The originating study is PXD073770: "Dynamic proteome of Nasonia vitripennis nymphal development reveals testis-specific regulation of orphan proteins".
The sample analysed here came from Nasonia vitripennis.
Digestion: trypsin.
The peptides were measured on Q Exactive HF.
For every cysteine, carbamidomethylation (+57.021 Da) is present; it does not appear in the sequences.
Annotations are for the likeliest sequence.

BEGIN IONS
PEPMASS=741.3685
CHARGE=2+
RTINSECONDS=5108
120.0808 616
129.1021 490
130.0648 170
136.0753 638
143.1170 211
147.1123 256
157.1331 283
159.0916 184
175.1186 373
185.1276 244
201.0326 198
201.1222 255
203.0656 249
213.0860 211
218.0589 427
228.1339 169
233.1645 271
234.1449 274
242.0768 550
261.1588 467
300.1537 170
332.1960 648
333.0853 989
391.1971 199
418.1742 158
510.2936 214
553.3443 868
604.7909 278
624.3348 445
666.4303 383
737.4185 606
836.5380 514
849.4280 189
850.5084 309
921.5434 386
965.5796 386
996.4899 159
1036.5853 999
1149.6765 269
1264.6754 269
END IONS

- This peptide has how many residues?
  13 amino acid residues.

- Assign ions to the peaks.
  b3 = 333.0853, immonium Y = 136.0753, y6 = 737.4185, y1-18 = 129.1021, y5 = 624.3348, b2 = 218.0589, y8 = 921.5434, y7 = 850.5084, y2 = 234.1449, y11 = 1264.6754, y1 = 147.1123, y4 = 510.2936, int INY = 391.1971, int LDA = 300.1537

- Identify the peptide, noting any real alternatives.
  GCDLDAIINYLSK (0.99)
Likely also present: IFALAEGILPPIAR/2 at m/z 740.95, with y1 = 175.1186, b2 = 261.1588, b3 = 332.1960, y5 = 553.3443, y6 = 666.4303, y8 = 836.5380, y9 = 965.5796